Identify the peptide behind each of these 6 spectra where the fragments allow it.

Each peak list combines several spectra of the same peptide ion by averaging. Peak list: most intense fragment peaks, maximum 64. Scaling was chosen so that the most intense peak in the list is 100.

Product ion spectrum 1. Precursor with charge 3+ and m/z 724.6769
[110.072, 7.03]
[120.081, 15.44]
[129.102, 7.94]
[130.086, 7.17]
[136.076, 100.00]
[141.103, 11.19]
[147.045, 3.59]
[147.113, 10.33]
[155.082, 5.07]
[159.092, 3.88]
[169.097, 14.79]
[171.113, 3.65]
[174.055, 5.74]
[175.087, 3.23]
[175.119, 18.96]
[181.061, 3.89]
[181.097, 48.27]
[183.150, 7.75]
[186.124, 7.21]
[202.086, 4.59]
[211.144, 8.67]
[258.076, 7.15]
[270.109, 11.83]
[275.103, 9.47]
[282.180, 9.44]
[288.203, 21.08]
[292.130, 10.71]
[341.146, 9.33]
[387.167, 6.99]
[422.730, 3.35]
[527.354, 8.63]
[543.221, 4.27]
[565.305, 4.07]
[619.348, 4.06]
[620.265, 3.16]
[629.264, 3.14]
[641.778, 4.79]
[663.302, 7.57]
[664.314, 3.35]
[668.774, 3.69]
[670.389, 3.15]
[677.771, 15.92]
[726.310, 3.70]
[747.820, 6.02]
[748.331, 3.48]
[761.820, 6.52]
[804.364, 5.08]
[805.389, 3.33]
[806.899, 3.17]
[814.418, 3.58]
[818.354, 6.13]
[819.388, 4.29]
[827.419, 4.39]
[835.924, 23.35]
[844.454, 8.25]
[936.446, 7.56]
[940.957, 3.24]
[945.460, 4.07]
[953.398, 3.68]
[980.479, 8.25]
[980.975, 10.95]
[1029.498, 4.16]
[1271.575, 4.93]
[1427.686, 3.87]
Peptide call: YQPGDALGVWYQNDPALVK and a potassium ion in place of a proton (+37.956 Da), position not fixed by the fragments
Chance of being right: 0.90
Ion assignments:
| m/z | ion |
|---|---|
| 147.113 | y1 +K |
| 527.354 | y5 |
| 1271.575 | y10 |
| 1427.686 | y12 +GV |
| 940.957 | y17^2 |
| 292.130 | b2 +YQ |
| 129.102 | y1-18 |
| 130.086 | y1-17 |
| 663.302 | y6-17 |
| 275.103 | b2-17 |
| 543.221 | b5-18 |
| 270.109 | internal PGD |
| 282.180 | internal PAL |
| 341.146 | internal PGDA |
| 136.076 | immonium Y |
| 159.092 | immonium W |
| 664.314 | y6-17 M+1 |

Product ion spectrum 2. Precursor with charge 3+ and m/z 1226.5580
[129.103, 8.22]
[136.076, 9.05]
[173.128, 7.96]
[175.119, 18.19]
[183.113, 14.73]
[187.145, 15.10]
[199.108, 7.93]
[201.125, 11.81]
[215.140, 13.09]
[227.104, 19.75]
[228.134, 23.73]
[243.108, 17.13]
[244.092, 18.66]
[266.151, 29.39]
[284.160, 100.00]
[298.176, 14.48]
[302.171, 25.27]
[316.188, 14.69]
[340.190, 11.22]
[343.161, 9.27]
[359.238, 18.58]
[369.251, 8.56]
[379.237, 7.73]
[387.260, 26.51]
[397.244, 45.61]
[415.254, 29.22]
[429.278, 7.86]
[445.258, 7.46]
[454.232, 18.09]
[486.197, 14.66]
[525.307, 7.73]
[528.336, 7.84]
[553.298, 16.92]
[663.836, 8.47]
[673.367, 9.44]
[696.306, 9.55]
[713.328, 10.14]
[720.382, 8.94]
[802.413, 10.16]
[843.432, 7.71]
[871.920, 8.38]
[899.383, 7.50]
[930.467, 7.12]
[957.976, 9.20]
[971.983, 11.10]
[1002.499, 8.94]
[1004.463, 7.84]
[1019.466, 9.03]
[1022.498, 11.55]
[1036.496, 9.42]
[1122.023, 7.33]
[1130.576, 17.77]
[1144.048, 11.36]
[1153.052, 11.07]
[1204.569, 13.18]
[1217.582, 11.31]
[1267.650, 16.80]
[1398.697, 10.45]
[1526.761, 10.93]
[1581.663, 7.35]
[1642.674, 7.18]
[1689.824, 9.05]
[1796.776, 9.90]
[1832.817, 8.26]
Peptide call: (+100.02)-QDQNQIPELNVYQC(+57.02)GTYQMHSLQEAQDIAR
Chance of being right: 0.90
Elemental formula: C154H237N45O56S2
Order not fixed by the main ion series: Q1-Q13, C14-T16, S21-L22, A25-D27, I28-A29
Ion assignments:
| m/z | ion |
|---|---|
| 175.119 | y1 +R |
| 359.238 | y3 +IA |
| 673.367 | y6 +AQD |
| 802.413 | y7 +E |
| 930.467 | y8 +Q |
| 1130.576 | y10 +SL |
| 1267.650 | y11 +H |
| 1398.697 | y12 +M |
| 1526.761 | y13 +Q |
| 1689.824 | y14 +Y |
| 1004.463 | y17^2 +C(+57.02)GT |
| 136.076 | immonium Y |

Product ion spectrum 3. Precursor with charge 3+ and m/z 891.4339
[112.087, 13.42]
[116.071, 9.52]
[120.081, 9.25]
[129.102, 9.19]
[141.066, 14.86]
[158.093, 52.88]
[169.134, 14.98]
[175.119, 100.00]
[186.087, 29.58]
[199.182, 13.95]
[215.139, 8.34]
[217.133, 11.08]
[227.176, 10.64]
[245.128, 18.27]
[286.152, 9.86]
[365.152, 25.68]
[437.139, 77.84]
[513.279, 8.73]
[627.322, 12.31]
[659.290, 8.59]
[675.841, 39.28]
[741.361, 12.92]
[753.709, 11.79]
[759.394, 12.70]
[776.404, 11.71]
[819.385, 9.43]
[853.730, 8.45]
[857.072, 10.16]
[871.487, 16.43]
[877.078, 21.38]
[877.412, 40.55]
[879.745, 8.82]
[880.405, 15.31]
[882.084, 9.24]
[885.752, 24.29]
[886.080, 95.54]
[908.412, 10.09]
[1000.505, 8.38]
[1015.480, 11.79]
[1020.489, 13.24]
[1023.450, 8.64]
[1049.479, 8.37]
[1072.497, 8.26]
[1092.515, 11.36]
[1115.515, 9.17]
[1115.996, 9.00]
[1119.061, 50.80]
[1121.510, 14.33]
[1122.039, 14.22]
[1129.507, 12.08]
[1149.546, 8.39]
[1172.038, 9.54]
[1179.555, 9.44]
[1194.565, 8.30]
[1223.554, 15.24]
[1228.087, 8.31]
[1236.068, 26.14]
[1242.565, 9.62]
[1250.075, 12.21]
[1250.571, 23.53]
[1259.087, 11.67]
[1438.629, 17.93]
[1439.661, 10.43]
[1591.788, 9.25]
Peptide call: NANDGISVAQTTEGALS(+43.01)EINNNLQR
Chance of being right: 0.60
Ion assignments:
| m/z | ion |
|---|---|
| 175.119 | y1 +R |
| 871.487 | y7 |
| 1000.505 | y8 +E |
| 186.087 | b2 +NA |
| 286.152 | y2-17 |
| 513.279 | y4-17 |
| 627.322 | y5-17 |
| 741.361 | y6-17 |
| 1092.515 | y20-17^2 |
| 158.093 | a2 |
| 885.752 | p-17^3 |
| 112.087 | immonium R-17 |

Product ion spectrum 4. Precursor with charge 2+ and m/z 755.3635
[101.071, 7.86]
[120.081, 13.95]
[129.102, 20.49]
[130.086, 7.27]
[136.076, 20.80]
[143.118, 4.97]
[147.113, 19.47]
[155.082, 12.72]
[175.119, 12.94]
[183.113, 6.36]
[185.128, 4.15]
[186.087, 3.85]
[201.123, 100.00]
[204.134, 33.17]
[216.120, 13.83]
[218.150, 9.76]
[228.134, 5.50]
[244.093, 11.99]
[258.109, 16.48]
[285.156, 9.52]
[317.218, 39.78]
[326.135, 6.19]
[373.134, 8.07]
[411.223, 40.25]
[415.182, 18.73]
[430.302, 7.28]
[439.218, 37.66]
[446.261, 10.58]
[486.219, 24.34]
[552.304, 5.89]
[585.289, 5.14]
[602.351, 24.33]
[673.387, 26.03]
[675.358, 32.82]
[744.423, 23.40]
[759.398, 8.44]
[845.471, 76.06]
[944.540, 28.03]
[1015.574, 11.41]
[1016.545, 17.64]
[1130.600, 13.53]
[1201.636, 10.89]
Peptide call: D(+79.97)IADAVTAAGVEVAK
Chance of being right: 0.99
Elemental formula: C61H105N16O26P
Order not fixed by the main ion series: D1-I2, G10-V11
Ion assignments:
| m/z | ion |
|---|---|
| 147.113 | y1 +K |
| 218.150 | y2 +A |
| 317.218 | y3 +V |
| 446.261 | y4 +E |
| 602.351 | y6 +GV |
| 673.387 | y7 +A |
| 744.423 | y8 +A |
| 845.471 | y9 +T |
| 944.540 | y10 +V |
| 1015.574 | y11 +A |
| 1130.600 | y12 +D |
| 1201.636 | y13 +A |
| 129.102 | y1-18 |
| 130.086 | y1-17 |
| 201.123 | y2-17 |
| 185.128 | internal IA |
| 228.134 | internal AGV |
| 258.109 | internal ADA |

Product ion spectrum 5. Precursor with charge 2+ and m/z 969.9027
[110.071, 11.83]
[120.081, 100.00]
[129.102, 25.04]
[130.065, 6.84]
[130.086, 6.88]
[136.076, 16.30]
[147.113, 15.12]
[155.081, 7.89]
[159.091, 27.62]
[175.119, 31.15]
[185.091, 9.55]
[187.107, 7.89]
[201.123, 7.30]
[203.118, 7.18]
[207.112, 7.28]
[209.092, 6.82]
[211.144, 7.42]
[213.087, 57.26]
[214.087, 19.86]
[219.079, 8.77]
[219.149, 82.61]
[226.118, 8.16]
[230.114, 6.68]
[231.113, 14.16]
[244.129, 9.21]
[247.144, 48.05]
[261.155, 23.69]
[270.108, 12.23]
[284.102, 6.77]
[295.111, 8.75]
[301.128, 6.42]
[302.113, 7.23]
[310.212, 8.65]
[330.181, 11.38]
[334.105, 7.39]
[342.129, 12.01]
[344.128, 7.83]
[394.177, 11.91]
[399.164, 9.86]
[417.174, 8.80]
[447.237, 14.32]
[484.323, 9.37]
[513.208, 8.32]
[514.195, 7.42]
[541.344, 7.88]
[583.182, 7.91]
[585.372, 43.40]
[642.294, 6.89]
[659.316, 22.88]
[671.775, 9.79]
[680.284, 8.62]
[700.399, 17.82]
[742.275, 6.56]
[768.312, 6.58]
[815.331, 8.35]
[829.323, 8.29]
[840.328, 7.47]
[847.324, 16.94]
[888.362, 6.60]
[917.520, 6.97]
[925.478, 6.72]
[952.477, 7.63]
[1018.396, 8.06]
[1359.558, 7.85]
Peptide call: VFM(+15.99)ADFEDSLAPDWNK plus a potassium ion in place of a proton (+37.956 Da), site not determined
Chance of being right: 0.90
Ion assignments:
| m/z | ion |
|---|---|
| 147.113 | y1 +K |
| 261.155 | y2 +N |
| 447.237 | y3 +W |
| 768.312 | y6 +APD(+37.96) |
| 1359.558 | y11 |
| 680.284 | y11^2 |
| 247.144 | b2 +VF |
| 394.177 | b3 +M(+15.99) |
| 129.102 | y1-18 |
| 130.086 | y1-17 |
| 244.129 | y2-17 |
| 671.775 | y11-17^2 |
| 330.181 | b3-64 |
| 219.149 | a2 |
| 334.105 | internal M(+15.99)AD |
| 120.081 | immonium F |
| 159.091 | immonium W |

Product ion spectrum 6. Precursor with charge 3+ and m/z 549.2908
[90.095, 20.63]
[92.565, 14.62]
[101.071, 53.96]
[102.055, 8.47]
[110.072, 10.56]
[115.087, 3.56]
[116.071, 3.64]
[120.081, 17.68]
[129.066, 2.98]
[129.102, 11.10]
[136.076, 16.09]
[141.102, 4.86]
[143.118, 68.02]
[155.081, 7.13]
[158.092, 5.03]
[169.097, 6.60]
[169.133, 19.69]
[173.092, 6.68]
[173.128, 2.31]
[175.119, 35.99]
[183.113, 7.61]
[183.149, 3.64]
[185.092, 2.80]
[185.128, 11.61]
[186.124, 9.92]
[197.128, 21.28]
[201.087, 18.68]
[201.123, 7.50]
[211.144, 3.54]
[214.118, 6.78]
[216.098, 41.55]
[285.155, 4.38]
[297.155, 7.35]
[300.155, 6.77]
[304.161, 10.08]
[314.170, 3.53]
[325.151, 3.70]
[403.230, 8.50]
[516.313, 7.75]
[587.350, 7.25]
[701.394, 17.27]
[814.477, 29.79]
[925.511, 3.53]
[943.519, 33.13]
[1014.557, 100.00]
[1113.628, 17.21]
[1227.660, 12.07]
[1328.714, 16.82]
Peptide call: M(+15.99)AVTNVAELNALVER
Chance of being right: 0.99
Elemental formula: C69H120N20O24S
Order not fixed by the main ion series: M1-V3
Ion assignments:
| m/z | ion |
|---|---|
| 175.119 | y1 +R |
| 304.161 | y2 +E |
| 403.230 | y3 +V |
| 516.313 | y4 +L |
| 587.350 | y5 +A |
| 701.394 | y6 +N |
| 814.477 | y7 +L |
| 943.519 | y8 +E |
| 1014.557 | y9 +A |
| 1113.628 | y10 +V |
| 1227.660 | y11 +N |
| 1328.714 | y12 +T |
| 158.092 | y1-17 |
| 925.511 | y8-18 |
| 155.081 | b2-64 |
| 173.092 | internal AE-28 |
| 173.128 | internal VT-28 |
| 183.113 | internal VT-18 |
| 185.128 | internal AL |
| 186.124 | internal NV-28 |
| 201.087 | internal AE |
| 201.123 | internal VT |
| 214.118 | internal NV |
| 216.098 | internal TN |
| 285.155 | internal NVA |
| 300.155 | internal VAE |
| 314.170 | internal AEL |
| 102.055 | immonium E |

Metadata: The specimen is from Escherichia coli. Frag. method: HCD.